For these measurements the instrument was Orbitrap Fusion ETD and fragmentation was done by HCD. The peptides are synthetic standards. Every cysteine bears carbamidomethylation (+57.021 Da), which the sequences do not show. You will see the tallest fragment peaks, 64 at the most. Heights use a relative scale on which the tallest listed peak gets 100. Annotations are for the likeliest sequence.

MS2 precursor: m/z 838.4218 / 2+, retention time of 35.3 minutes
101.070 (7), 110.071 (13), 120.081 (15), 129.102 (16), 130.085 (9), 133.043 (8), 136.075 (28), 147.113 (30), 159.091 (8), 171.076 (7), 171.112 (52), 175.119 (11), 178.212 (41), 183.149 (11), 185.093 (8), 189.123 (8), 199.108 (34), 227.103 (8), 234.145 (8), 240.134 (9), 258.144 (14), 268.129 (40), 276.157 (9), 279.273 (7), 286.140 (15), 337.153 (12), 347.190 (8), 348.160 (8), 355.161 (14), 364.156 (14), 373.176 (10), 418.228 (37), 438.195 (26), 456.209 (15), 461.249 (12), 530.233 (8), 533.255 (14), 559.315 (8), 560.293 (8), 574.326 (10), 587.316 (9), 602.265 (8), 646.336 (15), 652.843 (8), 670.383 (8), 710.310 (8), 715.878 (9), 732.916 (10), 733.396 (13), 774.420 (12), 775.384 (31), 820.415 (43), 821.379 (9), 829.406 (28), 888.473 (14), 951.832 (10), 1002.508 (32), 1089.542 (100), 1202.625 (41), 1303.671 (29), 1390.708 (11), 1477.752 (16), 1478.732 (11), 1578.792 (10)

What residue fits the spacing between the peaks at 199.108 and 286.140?
The gap amounts to 87.032; the matching residue is serine (S) at residue mass 87.032.

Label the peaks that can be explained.
y1 = 147.113, y2 = 276.157, y3 = 347.190, y4 = 418.228, y5 = 533.255, y6 = 646.336, y7 = 775.384, y8 = 888.473, y9 = 1002.508, y10 = 1089.542, y11 = 1202.625, y12 = 1303.671, y13 = 1390.708, y14 = 1477.752, y15 = 1578.792, b2 = 199.108, b3 = 286.140, b4 = 373.176, b6 = 587.316, y1-H2O = 129.102, y1-NH3 = 130.085, b3-H2O = 268.129, b4-H2O = 355.161, b5-H2O = 456.209, a2 = 171.112, a3 = 258.144, a6 = 559.315, parent-H2O^2+ = 829.406, y14 isotope = 1478.732

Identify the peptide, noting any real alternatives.
PTSSTLSNLELDAAEK
Assignment confidence: 99%

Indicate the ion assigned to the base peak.
The peak at m/z 1089.542 is y10: the last 10 residues (SNLELDAAEK), charge 1+.